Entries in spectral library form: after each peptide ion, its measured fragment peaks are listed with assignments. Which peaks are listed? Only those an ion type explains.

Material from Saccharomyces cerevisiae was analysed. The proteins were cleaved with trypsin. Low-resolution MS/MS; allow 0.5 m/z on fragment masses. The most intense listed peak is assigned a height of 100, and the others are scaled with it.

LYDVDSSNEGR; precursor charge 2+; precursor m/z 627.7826
249.20 : 19.67 (a2)
277.20 : 16.96 (b2)
392.22 : 86.87 (b3)
393.23 : 17.83 (b3 13C)
458.23 : 4.03 (y4-NH3)
463.29 : 9.04 (a4)
475.27 : 10.90 (y4)
476.27 : 3.50 (y4 13C)
489.75 : 2.79 (y9(2+))
491.28 : 5.13 (b4)
562.29 : 27.44 (y5)
571.28 : 16.33 (y10(2+))
606.31 : 5.30 (b5)
649.33 : 52.73 (y6)
650.33 : 20.46 (y6 13C)
746.34 : 3.00 (y7-H2O)
764.35 : 100.00 (y7)
765.36 : 41.26 (y7 13C)
863.42 : 42.07 (y8)
960.43 : 3.33 (y9-H2O)
961.43 : 4.36 (y9-NH3)
978.44 : 82.28 (y9)
979.45 : 34.47 (y9 13C)
1141.51 : 7.97 (y10)
1142.52 : 7.21 (y10 13C)
Reliability: 99%

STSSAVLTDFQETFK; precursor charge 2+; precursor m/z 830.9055
258.15 : 10.86 (b3-H2O)
276.16 : 11.40 (b3)
294.22 : 14.60 (y2)
345.18 : 27.98 (b4-H2O)
395.27 : 22.80 (y3)
406.24 : 12.12 (a5)
416.22 : 86.91 (b5-H2O)
417.22 : 18.46 (b5-H2O 13C)
434.23 : 70.02 (b5)
435.24 : 10.07 (b5 13C)
505.30 : 10.44 (a6)
506.30 : 10.49 (y4-H2O)
515.29 : 56.84 (b6-H2O)
516.28 : 11.52 (b6-H2O 13C)
524.30 : 17.37 (y4)
533.29 : 100.00 (b6)
534.30 : 44.82 (b6 13C)
564.82 : 7.78 (y9(2+))
618.38 : 24.98 (a7)
628.37 : 30.69 (b7-H2O)
646.38 : 33.54 (b7)
647.38 : 13.33 (b7 13C)
652.36 : 11.16 (y5)
693.39 : 7.90 (y12(2+))
736.90 : 16.22 (y13(2+))
747.42 : 13.21 (b8)
799.43 : 47.17 (y6)
821.93 : 8.69 (precursor-H2O(2+))
862.44 : 9.65 (b9)
914.46 : 47.05 (y7)
915.46 : 20.69 (y7 13C)
1015.51 : 82.03 (y8)
1016.51 : 57.28 (y8 13C)
1128.59 : 75.59 (y9)
1129.60 : 42.70 (y9 13C)
Reliability: 99%